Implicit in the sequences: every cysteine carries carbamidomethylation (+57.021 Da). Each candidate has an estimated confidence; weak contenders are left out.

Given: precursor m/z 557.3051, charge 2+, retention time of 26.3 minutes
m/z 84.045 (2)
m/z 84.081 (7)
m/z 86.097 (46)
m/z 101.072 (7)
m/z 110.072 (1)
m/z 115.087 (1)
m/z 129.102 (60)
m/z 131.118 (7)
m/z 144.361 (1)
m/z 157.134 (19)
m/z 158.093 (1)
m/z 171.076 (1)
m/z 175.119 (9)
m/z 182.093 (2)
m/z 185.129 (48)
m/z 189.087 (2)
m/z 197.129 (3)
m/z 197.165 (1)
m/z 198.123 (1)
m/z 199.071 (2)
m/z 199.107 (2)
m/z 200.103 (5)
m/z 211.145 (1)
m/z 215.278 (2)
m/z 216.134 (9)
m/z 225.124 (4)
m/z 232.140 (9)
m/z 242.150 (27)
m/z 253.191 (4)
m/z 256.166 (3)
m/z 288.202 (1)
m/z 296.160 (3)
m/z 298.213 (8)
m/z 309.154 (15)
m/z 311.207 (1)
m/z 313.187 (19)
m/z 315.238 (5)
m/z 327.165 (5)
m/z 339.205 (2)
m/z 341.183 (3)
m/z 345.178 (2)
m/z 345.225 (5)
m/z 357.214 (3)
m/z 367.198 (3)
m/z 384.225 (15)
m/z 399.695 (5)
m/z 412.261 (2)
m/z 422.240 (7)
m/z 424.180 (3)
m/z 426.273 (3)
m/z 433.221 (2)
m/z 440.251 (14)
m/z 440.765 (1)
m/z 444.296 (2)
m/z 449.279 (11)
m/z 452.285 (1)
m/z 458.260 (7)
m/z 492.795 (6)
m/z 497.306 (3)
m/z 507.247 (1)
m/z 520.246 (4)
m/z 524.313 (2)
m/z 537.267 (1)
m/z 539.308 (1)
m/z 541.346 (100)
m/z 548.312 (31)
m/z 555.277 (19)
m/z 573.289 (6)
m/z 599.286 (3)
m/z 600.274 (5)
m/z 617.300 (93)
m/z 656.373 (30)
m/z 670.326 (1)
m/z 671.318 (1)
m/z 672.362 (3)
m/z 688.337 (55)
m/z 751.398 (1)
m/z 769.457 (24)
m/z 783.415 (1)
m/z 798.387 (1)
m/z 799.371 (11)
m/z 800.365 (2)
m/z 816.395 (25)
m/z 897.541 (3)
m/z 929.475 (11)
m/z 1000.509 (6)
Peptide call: IALQAPSGSNR
Certainty: 99%
Molecular formula: C46H80N16O16; Precursor error: +1.6 ppm; Explained intensity: 50%; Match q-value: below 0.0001; Species: Frankia alni; Precursor neutral mass: 1112.596 Da; Order taken from the database: S7-N10
What each peak is:
175.119,y1 +R
520.246,y5
617.300,y6 +P
309.154,y6²⁺
688.337,y7 +A
816.395,y8 +Q
929.475,y9 +L
1000.509,y10 +A
185.129,b2 +IA
298.213,b3 +L
426.273,b4 +Q
497.306,b5 +A
158.093,y1-NH3
599.286,y6-H2O
600.274,y6-NH3
670.326,y7-H2O
671.318,y7-NH3
798.387,y8-H2O
799.371,y8-NH3
399.695,y8-H2O²⁺
157.134,a2
200.103,int QA
242.150,int LQ
313.187,int ALQ
384.225,int ALQA
84.045,immonium Q-NH3
86.097,immonium L/I
101.072,immonium Q
Looks chimeric with: ESKLDPVIGR, charge 2, m/z 557.32; its peaks: y2 232.140, b3 345.178, y3 345.225, y4 444.296, b4 458.260, y5 541.346, b5 573.289, y6 656.373, y7 769.457

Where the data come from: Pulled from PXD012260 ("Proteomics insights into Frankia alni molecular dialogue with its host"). The specimen is from Frankia alni ACN14a. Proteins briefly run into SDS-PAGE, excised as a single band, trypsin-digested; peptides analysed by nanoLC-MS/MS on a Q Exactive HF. Recorded for this sample: strain: ACN14a. Cleavage enzyme: trypsin.